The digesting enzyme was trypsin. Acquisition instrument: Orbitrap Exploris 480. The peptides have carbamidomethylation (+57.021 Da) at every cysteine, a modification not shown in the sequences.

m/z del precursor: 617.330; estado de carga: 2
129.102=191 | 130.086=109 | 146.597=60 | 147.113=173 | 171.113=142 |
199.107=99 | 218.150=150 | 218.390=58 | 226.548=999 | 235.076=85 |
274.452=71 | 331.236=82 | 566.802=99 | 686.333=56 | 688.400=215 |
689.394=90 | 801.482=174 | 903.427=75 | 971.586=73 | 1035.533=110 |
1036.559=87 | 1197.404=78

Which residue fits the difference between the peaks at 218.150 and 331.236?
The spacing comes out at 113.086. That corresponds to leucine or isoleucine (L/I), residue mass 113.084.

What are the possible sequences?
TPSM[Oxidation]ISGNVIAK [confident, 99%]

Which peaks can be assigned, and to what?
m/z 129.102: y1-H2O
m/z 130.086: y1-NH3
m/z 147.113: y1
m/z 171.113: a2
m/z 199.107: b2
m/z 218.150: y2
m/z 235.076: SM[Oxidation] internal
m/z 331.236: y3
m/z 566.802: y11 2+
m/z 688.400: y7
m/z 801.482: y8
m/z 903.427: b9
m/z 1035.533: y10